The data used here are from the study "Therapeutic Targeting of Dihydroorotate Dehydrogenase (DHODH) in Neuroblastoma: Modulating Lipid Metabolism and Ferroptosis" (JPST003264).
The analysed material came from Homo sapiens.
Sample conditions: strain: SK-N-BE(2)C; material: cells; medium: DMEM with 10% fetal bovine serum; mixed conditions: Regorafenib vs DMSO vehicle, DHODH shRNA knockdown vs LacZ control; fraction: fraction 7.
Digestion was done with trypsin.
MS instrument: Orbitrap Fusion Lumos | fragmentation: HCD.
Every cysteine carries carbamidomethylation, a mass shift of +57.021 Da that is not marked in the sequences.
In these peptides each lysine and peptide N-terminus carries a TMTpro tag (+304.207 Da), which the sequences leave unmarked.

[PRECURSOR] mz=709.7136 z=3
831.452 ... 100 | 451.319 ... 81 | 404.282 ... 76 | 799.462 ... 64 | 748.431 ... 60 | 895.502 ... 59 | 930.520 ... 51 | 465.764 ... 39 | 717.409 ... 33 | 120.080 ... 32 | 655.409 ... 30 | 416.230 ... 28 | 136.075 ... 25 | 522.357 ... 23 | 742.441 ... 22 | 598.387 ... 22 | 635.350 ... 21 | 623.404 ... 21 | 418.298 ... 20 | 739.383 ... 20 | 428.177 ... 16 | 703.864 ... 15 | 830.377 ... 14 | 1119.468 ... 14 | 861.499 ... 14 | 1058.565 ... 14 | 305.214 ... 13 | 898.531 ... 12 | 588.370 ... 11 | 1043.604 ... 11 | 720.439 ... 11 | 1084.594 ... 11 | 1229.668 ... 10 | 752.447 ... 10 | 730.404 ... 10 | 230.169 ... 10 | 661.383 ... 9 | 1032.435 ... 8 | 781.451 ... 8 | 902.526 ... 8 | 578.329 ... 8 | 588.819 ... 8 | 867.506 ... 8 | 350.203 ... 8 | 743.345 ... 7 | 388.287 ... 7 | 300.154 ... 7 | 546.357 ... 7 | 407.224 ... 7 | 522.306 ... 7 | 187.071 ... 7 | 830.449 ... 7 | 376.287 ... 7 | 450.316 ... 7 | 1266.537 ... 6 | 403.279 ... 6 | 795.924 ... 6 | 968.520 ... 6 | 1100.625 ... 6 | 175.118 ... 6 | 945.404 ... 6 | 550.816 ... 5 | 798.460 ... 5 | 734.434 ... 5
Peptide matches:
1. LCGLFYTSEETAK (prob. 0.99)
Mods: only the fixed ones
Formula: C83[13C]14H153N17[15N]4O29S
Calculated monoisotopic mass: 2126.1215 Da
Precursor error: -1.2 ppm
Matched intensity: 34%
Cleavages seen: 11 of 12
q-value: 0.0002
Taxon: Homo sapiens
Order taken from the database: S8-E9
Fragment assignments:
831.452 ... 100 ? | 451.319 ... 81 y1 | 404.282 ... 76 ? | 799.462 ... 64 ? | 748.431 ... 60 b4 | 895.502 ... 59 b5 | 930.520 ... 51 ? | 465.764 ... 39 ? | 717.409 ... 33 ? | 120.080 ... 32 F immonium | 655.409 ... 30 ? | 416.230 ... 28 ? | 136.075 ... 25 Y immonium | 522.357 ... 23 y2 | 742.441 ... 22 ? | 598.387 ... 22 ? | 635.350 ... 21 b3 | 623.404 ... 21 y3 | 418.298 ... 20 b1 | 739.383 ... 20 ? | 428.177 ... 16 ? | 703.864 ... 15 ? | 830.377 ... 14 ? | 1119.468 ... 14 ? | 861.499 ... 14 ? | 1058.565 ... 14 b6 | 305.214 ... 13 tag ion | 898.531 ... 12 ? | 588.370 ... 11 ? | 1043.604 ... 11 ? | 720.439 ... 11 a4 | 1084.594 ... 11 ? | 1229.668 ... 10 ? | 752.447 ... 10 y4 | 730.404 ... 10 ? | 230.169 ... 10 ? | 661.383 ... 9 ? | 1032.435 ... 8 ? | 781.451 ... 8 ? | 902.526 ... 8 ? | 578.329 ... 8 b2 | 588.819 ... 8 ? | 867.506 ... 8 a5 | 350.203 ... 8 ? | 743.345 ... 7 ? | 388.287 ... 7 ? | 300.154 ... 7 ? | 546.357 ... 7 ? | 407.224 ... 7 ? | 522.306 ... 7 ? | 187.071 ... 7 ? | 830.449 ... 7 ? | 376.287 ... 7 ? | 450.316 ... 7 ? | 1266.537 ... 6 ? | 403.279 ... 6 ? | 795.924 ... 6 ? | 968.520 ... 6 y6 | 1100.625 ... 6 ? | 175.118 ... 6 ? | 945.404 ... 6 ? | 550.816 ... 5 ? | 798.460 ... 5 ? | 734.434 ... 5 y4-H2O
Another precursor seems to contribute: VPSENVLGEVGSGFK [z=3] - b3 588.370, y2 598.387, y3 655.409, b4 717.409, y4 742.441, y5 799.462, b5 831.452, y6 898.531, b6 930.520, b7 1043.604, y8 1084.594, b8 1100.625, b9 1229.668